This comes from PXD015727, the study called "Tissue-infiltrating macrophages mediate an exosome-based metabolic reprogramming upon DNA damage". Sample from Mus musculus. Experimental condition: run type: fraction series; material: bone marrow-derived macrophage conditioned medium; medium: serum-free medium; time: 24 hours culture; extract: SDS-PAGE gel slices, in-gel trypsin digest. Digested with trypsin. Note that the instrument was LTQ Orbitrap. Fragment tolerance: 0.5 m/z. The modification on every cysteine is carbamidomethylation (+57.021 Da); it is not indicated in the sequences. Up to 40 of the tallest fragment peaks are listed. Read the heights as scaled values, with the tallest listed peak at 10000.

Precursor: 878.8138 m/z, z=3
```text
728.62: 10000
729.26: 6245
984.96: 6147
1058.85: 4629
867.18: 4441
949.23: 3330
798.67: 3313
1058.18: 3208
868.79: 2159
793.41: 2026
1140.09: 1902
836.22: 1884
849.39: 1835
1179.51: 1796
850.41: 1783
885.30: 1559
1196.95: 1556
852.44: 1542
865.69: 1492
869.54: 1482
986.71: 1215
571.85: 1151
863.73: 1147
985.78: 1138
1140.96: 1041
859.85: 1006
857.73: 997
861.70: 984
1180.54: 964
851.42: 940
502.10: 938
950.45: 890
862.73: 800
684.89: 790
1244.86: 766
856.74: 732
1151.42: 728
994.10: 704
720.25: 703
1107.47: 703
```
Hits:
- ELNYFAKALESPERPFLAILGGAK 0.99
Mods: none | Monoisotopic mass: 2633.4217 Da | Precursor mass error: -0.8 ppm | Explained intensity: 46% | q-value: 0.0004 | From protein: Phosphoglycerate kinase 1 (Pgk1, P09411) | Organism: Mus musculus | Neutral mass: 2633.420 Da | Order not fixed by the main ion series: E1-L2, A8-L9, P12-E13, P15-K24
Labelled peaks: 728.62 is y14^2 | 984.96 is y19^2 | 949.23 is y18^2 | 1058.18 is y20^2 | 793.41 is y15^2 | 1140.09 is y21^2 | 849.39 is y16^2 or b7-17 | 1179.51 is b10 | 885.30 is y17^2 | 1196.95 is y22^2 | 986.71 is y10 | 571.85 is y11^2 | 502.10 is b4-18 | 684.89 is y13^2